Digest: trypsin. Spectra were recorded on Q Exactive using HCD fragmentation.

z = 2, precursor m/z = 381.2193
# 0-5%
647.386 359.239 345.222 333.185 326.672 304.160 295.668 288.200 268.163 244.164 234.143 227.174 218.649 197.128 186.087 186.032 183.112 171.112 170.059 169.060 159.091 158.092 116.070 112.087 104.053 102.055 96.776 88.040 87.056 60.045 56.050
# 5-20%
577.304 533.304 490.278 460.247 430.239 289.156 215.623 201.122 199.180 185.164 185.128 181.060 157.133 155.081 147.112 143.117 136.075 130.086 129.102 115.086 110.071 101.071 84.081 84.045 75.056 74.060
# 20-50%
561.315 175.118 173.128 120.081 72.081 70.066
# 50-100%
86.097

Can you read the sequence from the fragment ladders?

The 2+ precursor at m/z 381.2193 corresponds to a neutral mass of 760.424 Da.

Beginning at water plus a proton (19.018), read the y ions from the C-terminus:
y1 175.118: +156.100 = R
y2 288.200: +113.082 = L/I
y3 359.239: +71.039 = A
y4 490.278: +131.039 = M
y5 561.315: +71.037 = A
The gap from the last y ion to the whole peptide (MH+) is 200.12, which corresponds to a mass that would fit L/I + S, or T + V

Reading, N- to C-terminus: {200.12}AMALR (unresolved stretches are given as masses). Leu and Ile weigh the same, so both are written L.

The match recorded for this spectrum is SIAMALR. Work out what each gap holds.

200.12 Da is SI, whose residues add up to 200.116.
Peptide mass: 760.427 Da (calculated).

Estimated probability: 98%
What each peak is: Imm-L/I = 86.10; a2 = 173.13; y5 = 561.32; y1 = 175.12; b2 = 201.12; y4 = 490.28; y1-NH3 = 158.09; Imm-M = 104.05; y2 = 288.20; Imm-R-NH3 = 112.09; a1 = 60.05; b2-H2O = 183.11; a3 = 244.16; y3 = 359.24